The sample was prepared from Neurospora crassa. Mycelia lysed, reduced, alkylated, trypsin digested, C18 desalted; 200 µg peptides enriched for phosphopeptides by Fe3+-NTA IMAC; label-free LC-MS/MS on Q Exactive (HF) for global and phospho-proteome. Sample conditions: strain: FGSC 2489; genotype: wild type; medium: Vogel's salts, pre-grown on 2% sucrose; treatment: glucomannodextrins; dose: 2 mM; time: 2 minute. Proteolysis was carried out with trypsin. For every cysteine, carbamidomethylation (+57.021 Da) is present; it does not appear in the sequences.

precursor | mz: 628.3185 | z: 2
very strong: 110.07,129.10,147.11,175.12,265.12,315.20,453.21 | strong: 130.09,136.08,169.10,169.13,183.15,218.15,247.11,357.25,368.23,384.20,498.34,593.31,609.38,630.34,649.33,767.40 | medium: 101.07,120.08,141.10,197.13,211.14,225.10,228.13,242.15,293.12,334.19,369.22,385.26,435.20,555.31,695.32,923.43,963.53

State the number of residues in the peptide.
Peptide length = 11 residues.

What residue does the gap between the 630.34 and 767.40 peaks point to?
Taking the difference yields 137.06, in agreement with histidine (H), residue mass 137.06.

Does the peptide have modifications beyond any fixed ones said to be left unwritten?
No reportable modification.

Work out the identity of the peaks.
y1 at 147.11, y2 at 218.15, y3 at 315.20, y6 at 630.34, y7 at 767.40, y7++ at 384.20, y9 at 963.53, b2 at 293.12, y1-H2O at 129.10, y1-NH3 at 130.09, b6-H2O at 695.32, b8-H2O at 923.43, a2 at 265.12, int. PA-CO at 141.10, int. PA at 169.10, int. PV-CO at 169.13, int. PV at 197.13, int. HS at 225.10, int. PVH at 334.19, int. HSID at 453.21, int. PVHSID at 649.33, H immonium at 110.07, Y immonium at 136.08

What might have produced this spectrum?
EYPVHSIDPAK (very high, 99%)

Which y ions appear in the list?
y1, y2, y3, y6, y7 and y9.

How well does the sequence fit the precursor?
We calculate m/z 628.3195, so the error is -1.6 ppm.

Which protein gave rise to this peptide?
adenosine kinase (NCU00414, Q7RYP8), residues 386 to 396.

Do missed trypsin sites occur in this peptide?
No, none.